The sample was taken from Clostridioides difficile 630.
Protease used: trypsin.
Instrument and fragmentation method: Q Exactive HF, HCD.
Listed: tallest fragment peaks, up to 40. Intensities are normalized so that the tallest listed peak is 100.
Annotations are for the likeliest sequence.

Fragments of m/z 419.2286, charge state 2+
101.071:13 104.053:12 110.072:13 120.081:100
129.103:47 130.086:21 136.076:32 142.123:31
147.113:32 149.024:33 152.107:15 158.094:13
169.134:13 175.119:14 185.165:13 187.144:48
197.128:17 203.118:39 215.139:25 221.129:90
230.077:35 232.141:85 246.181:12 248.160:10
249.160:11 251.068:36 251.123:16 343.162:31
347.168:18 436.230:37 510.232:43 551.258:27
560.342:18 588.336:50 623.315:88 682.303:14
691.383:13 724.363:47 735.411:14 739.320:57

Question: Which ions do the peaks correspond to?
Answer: {"175.119": "y(1)", "232.141": "y(2)", "347.168": "y(3)", "510.232": "y(4)", "623.315": "y(5)", "724.363": "y(6)", "215.139": "b(2)", "158.094": "y(1)-17", "197.128": "b(2)-18", "187.144": "a(2)", "136.076": "immonium Y"}

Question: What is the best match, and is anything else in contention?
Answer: LTLYDGR
Estimated confidence: 99%